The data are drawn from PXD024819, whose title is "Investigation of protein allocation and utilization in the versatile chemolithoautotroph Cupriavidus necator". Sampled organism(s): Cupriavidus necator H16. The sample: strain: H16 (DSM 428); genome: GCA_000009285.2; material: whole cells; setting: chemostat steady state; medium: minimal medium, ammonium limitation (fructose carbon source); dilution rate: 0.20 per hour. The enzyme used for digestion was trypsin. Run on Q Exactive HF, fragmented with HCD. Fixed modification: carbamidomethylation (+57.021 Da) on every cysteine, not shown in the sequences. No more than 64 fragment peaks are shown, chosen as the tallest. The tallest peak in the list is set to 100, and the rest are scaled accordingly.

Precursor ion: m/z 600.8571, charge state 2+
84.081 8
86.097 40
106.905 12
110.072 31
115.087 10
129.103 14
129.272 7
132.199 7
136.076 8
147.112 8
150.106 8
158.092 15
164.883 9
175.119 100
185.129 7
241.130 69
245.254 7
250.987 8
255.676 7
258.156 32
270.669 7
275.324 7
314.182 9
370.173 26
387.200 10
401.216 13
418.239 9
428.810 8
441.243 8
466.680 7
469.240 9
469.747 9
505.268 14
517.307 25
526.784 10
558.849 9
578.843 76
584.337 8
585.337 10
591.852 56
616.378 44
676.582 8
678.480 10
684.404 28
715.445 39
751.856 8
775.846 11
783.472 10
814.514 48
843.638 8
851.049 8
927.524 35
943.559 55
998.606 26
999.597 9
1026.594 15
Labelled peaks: 158.092 y1-NH3, 175.119 y1, 241.130 b2-NH3, 258.156 b2, 314.182 y3-NH3, 370.173 b3-NH3, 387.200 b3, 401.216 y4-NH3, 418.239 y4, 469.240 b4-NH3, 517.307 y5, 585.337 b5, 591.852 parent-H2O++, 616.378 y6, 684.404 b6, 715.445 y7, 783.472 b7, 814.514 y8, 927.524 b9, 943.559 y9, 1026.594 b10
Possible peptides:
  TREVVVVSGVR, almost certain
Mass error: +0.9 ppm | Explained intensity: 60% | Protein match: Beta-ketothiolase BktB (bktB, Q0KBP1) | Taxon: Cupriavidus necator | Stretches of unproven order: T1-R2, S8-G9